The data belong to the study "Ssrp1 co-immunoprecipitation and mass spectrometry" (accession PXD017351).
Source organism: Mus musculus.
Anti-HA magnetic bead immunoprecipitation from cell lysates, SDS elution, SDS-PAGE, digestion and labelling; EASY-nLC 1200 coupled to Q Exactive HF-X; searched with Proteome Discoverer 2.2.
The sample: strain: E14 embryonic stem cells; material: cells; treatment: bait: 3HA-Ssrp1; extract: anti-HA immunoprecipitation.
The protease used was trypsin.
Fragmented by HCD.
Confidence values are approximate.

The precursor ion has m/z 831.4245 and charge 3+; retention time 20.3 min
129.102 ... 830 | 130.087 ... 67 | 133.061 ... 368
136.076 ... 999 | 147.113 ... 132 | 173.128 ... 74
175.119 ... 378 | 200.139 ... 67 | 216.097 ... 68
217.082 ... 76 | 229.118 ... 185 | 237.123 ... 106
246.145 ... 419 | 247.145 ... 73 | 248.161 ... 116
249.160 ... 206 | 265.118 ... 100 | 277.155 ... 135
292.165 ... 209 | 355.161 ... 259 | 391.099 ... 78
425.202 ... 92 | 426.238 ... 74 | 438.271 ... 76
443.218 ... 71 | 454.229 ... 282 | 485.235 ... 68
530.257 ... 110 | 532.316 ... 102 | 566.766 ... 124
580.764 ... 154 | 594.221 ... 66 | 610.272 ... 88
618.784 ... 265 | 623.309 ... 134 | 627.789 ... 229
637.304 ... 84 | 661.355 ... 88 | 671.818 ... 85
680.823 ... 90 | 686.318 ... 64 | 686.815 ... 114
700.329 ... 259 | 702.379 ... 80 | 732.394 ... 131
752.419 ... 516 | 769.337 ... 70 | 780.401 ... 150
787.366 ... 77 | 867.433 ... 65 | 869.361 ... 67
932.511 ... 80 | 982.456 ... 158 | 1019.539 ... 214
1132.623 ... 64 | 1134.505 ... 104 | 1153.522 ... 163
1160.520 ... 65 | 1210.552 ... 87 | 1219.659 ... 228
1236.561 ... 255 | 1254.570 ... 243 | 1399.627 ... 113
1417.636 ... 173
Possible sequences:
- YKTEKEEDHISISSLAEGNITK (confidence 0.99)
Calculated monoisotopic mass: 2491.2442 Da
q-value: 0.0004
Organism: Mus musculus
Order not fixed by the main ion series: Y1-K2, T3-H9, S14-L15, G18-I20
Peak identities: 147.113 y1+, 248.161 y2+, 532.316 y5+, 661.355 y6+, 732.394 y7+, 932.511 y9+, 1019.539 y10+, 1132.623 y11+, 1219.659 y12+, 292.165 b2+, 1160.520 b9+, 580.764 b9++, 637.304 b10++, 680.823 b11++, 129.102 y1-H2O+, 130.087 y1-NH3+, 671.818 b11-H2O++, 136.076 Imm-Y